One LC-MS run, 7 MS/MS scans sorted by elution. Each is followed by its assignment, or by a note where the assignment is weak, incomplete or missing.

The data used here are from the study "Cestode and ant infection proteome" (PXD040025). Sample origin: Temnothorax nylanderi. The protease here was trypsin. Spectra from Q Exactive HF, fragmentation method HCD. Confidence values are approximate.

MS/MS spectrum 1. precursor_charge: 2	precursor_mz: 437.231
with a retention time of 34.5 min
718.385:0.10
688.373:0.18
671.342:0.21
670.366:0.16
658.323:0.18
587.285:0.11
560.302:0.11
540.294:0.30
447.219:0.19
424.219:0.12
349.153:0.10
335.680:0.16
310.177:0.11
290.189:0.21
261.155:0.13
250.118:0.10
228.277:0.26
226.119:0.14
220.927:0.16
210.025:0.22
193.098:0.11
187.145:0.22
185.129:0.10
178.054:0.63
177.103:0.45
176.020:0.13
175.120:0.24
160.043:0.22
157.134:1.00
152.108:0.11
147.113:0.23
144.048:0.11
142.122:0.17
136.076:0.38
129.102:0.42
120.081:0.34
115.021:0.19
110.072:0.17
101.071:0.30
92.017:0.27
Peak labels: 129.102 y(1)-H2O, 136.076 imm. Y, 147.113 y(1), 187.145 a(2), 310.177 y(2), 424.219 y(3), 587.285 y(4), 658.323 y(5)
Sequence: LTAYNYK with an M+1 precursor 90%

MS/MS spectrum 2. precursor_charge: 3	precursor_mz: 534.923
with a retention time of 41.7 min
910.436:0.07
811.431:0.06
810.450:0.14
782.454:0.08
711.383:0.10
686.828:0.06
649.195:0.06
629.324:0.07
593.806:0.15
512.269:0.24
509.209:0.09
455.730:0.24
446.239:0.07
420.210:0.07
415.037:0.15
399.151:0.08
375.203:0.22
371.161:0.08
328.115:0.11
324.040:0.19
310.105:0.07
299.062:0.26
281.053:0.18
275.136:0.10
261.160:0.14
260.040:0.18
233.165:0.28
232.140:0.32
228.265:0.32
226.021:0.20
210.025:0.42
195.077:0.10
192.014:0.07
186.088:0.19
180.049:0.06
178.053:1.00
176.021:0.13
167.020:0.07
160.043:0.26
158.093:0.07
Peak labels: 158.093 y(1)-NH3, 232.140 y(2), 328.115 b(3)-H2O, 399.151 b(4)-H2O, 420.210 y(7)++, 455.730 y(8)++, 512.269 y(9)++, 593.806 y(10)++, 629.324 y(11)++, 686.828 y(12)++, 910.436 y(8)
Sequence: ETDAYLAGH(cam)QIDGR 60%; alternatively ETDAYLAGHQID(cam)GR 10%; alternatively something unlisted 30%
The site of the modification is ambiguous.

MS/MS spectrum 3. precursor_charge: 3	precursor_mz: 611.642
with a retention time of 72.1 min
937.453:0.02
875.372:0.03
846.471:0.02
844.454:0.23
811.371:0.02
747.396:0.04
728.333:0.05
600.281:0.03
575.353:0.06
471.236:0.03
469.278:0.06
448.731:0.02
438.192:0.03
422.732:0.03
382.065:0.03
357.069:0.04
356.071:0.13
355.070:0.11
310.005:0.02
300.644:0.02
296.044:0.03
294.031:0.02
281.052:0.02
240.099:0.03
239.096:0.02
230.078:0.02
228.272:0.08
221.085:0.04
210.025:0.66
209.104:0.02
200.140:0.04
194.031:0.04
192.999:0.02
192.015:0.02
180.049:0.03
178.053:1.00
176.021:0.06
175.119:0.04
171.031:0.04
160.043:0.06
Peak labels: 175.119 y(1), 209.104 b(2), 300.644 b(5)++, 422.732 y(8)++, 438.192 b(7)++, 471.236 b(4), 575.353 y(5), 600.281 b(5), 728.333 b(6), 747.396 y(7), 811.371 b(7)-CH4SO, 844.454 y(8), 875.372 b(7)
Sequence: HAYVEQM(ox)IPGDLSSLR with an M+1 precursor 99%

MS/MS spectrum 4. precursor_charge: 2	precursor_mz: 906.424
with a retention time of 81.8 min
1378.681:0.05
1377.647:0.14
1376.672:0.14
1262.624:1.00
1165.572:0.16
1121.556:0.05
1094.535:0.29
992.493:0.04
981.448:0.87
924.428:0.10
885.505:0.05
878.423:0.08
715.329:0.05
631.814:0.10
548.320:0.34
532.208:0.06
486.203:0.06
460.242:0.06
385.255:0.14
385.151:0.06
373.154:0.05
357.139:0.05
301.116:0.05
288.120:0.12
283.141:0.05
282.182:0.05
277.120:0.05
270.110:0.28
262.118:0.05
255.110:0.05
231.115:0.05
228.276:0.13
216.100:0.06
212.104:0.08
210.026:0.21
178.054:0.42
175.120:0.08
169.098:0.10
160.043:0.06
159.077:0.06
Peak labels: 159.077 b(2), 169.098 int. PA, 175.120 y(1), 212.104 int. NP, 262.118 int. FN, 270.110 b(3)-H2O, 277.120 int. EF, 282.182 int. PAI, 283.141 int. NPA, 288.120 b(3), 385.255 y(3), 532.208 b(5)-NH3, 548.320 y(4), 631.814 y(11)++, 924.428 y(7), 981.448 y(8), 1094.535 y(9), 1165.572 y(10), 1262.624 y(11), 1376.672 y(12)
Sequence: GTEFNPAIGTC(cam)DYPLR with an M+1 precursor 85%; alternatively GTEFN(deam)PAIGTC(cam)DYPLR 15%
Either deamidation, or the instrument picked a heavier isotope.

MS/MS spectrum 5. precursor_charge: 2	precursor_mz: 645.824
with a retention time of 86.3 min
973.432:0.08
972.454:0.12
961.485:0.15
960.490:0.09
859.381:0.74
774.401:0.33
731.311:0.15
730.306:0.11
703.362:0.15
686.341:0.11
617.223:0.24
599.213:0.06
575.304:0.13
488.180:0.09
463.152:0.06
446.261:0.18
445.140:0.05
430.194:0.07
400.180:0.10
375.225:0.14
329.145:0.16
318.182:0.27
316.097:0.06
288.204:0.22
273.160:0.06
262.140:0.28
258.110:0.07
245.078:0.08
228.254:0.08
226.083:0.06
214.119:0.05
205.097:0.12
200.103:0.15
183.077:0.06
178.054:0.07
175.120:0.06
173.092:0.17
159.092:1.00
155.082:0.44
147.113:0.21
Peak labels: 175.120 y(1), 205.097 b(2), 288.204 y(2), 318.182 b(3), 430.194 y(7)++, 859.381 y(7)
Sequence: FGIIPDEDDIR with an M+1 precursor 99%

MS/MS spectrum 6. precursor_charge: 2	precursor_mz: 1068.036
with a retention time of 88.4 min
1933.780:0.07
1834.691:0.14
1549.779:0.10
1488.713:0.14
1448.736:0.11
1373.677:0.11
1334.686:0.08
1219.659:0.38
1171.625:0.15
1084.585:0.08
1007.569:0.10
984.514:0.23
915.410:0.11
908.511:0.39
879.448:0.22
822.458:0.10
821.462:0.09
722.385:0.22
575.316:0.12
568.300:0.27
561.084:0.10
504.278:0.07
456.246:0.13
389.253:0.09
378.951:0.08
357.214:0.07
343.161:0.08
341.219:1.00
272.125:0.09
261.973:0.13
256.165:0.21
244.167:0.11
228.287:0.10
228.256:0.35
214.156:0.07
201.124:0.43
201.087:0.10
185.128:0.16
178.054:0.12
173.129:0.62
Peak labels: 185.128 b(2), 244.167 y(2), 256.165 b(3), 272.125 int. AAE, 341.219 y(3), 343.161 int. AAAE, 456.246 b(5), 568.300 int. PELLD, 908.511 y(8), 915.410 b(9), 1219.659 y(11), 1334.686 y(12), 1448.736 y(13), 1549.779 y(14)
Sequence: LAAAEETNDPDVPELLDPPK with an M+1 precursor 99%

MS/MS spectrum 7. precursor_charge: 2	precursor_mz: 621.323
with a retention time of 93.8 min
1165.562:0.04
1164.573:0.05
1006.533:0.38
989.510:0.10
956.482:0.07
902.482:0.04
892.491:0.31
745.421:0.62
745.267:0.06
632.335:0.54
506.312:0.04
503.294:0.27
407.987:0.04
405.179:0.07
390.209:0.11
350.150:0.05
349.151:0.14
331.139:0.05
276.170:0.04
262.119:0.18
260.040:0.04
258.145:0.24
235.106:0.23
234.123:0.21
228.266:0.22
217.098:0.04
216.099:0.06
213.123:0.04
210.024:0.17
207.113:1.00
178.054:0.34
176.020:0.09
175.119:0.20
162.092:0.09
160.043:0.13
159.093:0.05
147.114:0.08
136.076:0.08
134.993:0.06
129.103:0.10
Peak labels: 175.119 y(1), 207.113 a(2), 216.099 int. NT, 217.098 b(2)-H2O, 234.123 int. FN-CO, 235.106 b(2), 262.119 int. FN, 276.170 y(2), 331.139 b(3)-H2O, 349.151 b(3), 390.209 y(3), 503.294 y(4), 632.335 y(5), 745.421 y(6), 892.491 y(7), 989.510 y(8)-NH3, 1006.533 y(8)
Sequence: SFNFLELNTR with an M+1 precursor 99%